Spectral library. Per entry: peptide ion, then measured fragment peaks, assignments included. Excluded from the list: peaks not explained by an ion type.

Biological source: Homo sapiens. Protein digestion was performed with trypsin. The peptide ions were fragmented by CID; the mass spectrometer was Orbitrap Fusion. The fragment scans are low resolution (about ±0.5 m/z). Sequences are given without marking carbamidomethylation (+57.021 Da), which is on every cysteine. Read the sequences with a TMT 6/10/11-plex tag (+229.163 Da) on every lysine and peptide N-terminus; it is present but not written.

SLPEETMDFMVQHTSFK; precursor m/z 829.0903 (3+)
376.24, int 753 [y1]
424.86, int 397 [y5(2+)]
430.14, int 438 [b2]
479.80, int 285 [y6-H2O(2+)]
523.29, int 581 [y2]
557.96, int 278 [b8-H2O(2+)]
566.77, int 471 [b8(2+)]
610.36, int 995 [y3]
640.42, int 439 [b9(2+)]
677.53, int 945 [y9(2+)]
711.33, int 868 [y4]
712.24, int 473 [y4 iso1]
755.55, int 466 [b11(2+)]
800.25, int 384 [y11(2+)]
823.31, int 842 [p-H2O(3+)]
848.39, int 998 [y5]
849.41, int 474 [y5 iso1]
888.35, int 391 [b13(2+)]
915.54, int 369 [y13(2+)]
938.24, int 395 [b14(2+)]
973.24, int 286 [b15-H2O(2+) or b15-NH3(2+)]
976.42, int 533 [y6]
999.37, int 345 [b7-H2O]
1055.53, int 545 [b16(2+)]
1075.45, int 275 [y7]
1132.45, int 999 [b8]
1133.38, int 721 [b8 iso1]
1279.52, int 432 [b9]
1410.55, int 308 [b10]
Confidence: 99%

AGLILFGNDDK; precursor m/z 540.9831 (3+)
349.19, int 175 [b5(2+)]
360.71, int 154 [y4(2+)]
376.19, int 150 [y1]
389.05, int 186 [y5(2+)]
422.79, int 848 [b6(2+)]
451.31, int 225 [b7(2+)]
462.71, int 415 [y6(2+)]
471.22, int 39 [b3]
473.21, int 50 [y2-H2O]
491.16, int 278 [y2]
492.23, int 52 [y2 iso1]
508.52, int 166 [b8(2+)]
519.39, int 146 [y7(2+)]
535.16, int 999 [p-H2O(3+)]
565.99, int 355 [b9(2+)]
584.40, int 265 [b4]
606.24, int 214 [y3]
607.36, int 43 [y3 iso1]
623.35, int 135 [b10(2+) or y9-H2O(2+)]
697.37, int 718 [b5]
698.40, int 113 [b5 iso1]
703.31, int 85 [y4-NH3]
720.30, int 117 [y4]
760.27, int 346 [y5-NH3]
761.21, int 50 [y5-NH3 iso1]
777.37, int 186 [y5]
778.27, int 40 [y5 iso1]
844.51, int 301 [b6]
845.42, int 100 [b6 iso1]
901.55, int 96 [b7]
902.46, int 46 [b7 iso1]
Confidence: 99%